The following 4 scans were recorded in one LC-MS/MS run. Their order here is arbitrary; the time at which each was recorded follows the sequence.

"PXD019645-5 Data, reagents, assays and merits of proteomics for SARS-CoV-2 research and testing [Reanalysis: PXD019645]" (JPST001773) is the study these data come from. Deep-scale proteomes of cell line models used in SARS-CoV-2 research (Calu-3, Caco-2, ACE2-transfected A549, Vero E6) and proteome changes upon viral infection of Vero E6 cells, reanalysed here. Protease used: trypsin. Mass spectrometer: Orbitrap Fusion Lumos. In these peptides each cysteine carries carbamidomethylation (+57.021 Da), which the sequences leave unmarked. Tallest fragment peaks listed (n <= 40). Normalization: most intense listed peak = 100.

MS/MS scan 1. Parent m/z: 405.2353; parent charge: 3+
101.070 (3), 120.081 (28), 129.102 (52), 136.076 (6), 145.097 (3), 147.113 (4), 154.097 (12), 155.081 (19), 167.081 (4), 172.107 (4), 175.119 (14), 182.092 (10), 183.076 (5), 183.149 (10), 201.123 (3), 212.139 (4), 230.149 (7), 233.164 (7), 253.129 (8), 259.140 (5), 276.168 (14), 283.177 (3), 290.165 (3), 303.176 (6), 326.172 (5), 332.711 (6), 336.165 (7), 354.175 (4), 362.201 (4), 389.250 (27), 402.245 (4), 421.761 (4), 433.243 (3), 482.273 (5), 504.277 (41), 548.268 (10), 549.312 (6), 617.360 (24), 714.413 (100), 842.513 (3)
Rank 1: QAATKPLDLTR
Reliability: 99%
Competing matches: none
Ions assigned: {"a1": 101.070, "a2": 172.107, "y1": 175.119, "b2-H2O": 182.092, "b2-NH3": 183.076, "internal TK-H2O": 212.139, "internal TK": 230.149, "b3-H2O": 253.129, "y2-NH3": 259.140, "y2": 276.168, "b6-H2O²⁺": 290.165, "internal PLD": 326.172, "b4-H2O": 354.175, "y3": 389.250, "y7²⁺": 421.761, "b5-H2O": 482.273, "y4": 504.277, "y5": 617.360, "y6": 714.413, "y7": 842.513}
Recorded at 5.3 min

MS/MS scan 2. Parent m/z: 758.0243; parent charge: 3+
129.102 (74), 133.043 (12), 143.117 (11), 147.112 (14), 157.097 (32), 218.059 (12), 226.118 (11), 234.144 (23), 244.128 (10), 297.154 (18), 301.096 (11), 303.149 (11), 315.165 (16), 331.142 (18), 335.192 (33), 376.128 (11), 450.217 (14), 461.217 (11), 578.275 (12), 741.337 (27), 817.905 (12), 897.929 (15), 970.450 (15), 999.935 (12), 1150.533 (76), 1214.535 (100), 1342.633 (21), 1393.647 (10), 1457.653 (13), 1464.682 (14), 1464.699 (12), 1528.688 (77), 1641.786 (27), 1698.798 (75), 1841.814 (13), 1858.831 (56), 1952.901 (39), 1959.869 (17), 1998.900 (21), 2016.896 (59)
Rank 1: VGVGTCGIADKPM[Oxidation]TQYQDTSK
Reliability: 99%
Competing matches: none
Ions assigned: {"a2": 129.102, "imm(C(cam))": 133.043, "y1": 147.112, "b2": 157.097, "internal CG": 218.059, "y2": 234.144, "internal DK": 244.128, "internal ADK": 315.165, "internal CGI": 331.142, "y3": 335.192, "internal GTCG": 376.128, "y4": 450.217, "y5": 578.275, "y6": 741.337, "y8": 970.450, "y18-H2O²⁺": 999.935, "y10-CH4SO": 1150.533, "y10": 1214.535, "y11": 1342.633, "y12": 1457.653, "y13-CH4SO": 1464.699, "y13": 1528.688, "y14": 1641.786, "y15": 1698.798, "y16-NH3": 1841.814, "y16": 1858.831, "y18-CH4SO": 1952.901, "y17": 1959.869, "y18-H2O": 1998.900, "y18": 2016.896}
Recorded at 6.4 min

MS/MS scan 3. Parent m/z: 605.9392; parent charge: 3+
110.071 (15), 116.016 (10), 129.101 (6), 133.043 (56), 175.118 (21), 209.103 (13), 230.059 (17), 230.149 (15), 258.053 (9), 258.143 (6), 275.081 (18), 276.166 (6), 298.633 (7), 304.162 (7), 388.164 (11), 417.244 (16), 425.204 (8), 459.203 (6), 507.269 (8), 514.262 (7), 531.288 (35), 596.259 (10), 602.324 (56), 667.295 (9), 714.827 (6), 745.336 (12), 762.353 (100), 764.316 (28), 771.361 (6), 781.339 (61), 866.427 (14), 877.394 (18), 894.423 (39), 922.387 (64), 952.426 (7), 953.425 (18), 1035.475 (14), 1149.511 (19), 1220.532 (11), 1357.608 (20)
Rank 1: CNLAHANLCCANLER
Reliability: 99%
Competing matches: none
Ions assigned: {"imm(H)": 110.071, "a1": 133.043, "y1": 175.118, "internal AH": 209.103, "b2-NH3": 258.053, "b2": 275.081, "b5²⁺": 298.633, "y2": 304.162, "b3": 388.164, "y3": 417.244, "b4": 459.203, "y4-NH3": 514.262, "y4": 531.288, "b5": 596.259, "y5": 602.324, "b6": 667.295, "y12²⁺": 714.827, "y6": 762.353, "b7-NH3": 764.316, "y13²⁺": 771.361, "b7": 781.339, "a8": 866.427, "b8-NH3": 877.394, "b8": 894.423, "y7": 922.387, "y8": 1035.475, "y9": 1149.511, "y11": 1357.608}
Recorded at 6.9 min

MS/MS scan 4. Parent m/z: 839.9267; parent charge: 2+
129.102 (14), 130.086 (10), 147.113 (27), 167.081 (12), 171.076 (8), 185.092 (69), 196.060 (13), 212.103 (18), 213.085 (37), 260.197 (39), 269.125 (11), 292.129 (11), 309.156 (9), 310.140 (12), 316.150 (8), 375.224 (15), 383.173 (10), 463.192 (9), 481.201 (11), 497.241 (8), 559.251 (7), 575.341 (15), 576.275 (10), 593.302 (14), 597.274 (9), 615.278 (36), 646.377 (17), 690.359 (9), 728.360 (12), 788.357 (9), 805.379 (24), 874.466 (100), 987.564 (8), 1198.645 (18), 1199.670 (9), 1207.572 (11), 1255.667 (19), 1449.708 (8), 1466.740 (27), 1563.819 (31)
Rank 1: DPPNGPNLPMATVDIK
Reliability: 99%
Competing matches: none
Ions assigned: {"y1-H2O": 129.102, "y1-NH3": 130.086, "y1": 147.113, "a2": 185.092, "internal PN": 212.103, "b2": 213.085, "y2": 260.197, "internal PNG": 269.125, "b3-H2O": 292.129, "internal PPN": 309.156, "b3": 310.140, "internal TVD": 316.150, "y3": 375.224, "b5-H2O": 463.192, "b5": 481.201, "y5": 575.341, "internal PNGPNL": 593.302, "internal PMATVD": 615.278, "y6": 646.377, "b8-NH3": 788.357, "b8": 805.379, "y8": 874.466, "y9": 987.564, "y11": 1198.645, "y12": 1255.667, "y15": 1563.819}
Recorded at 12.8 min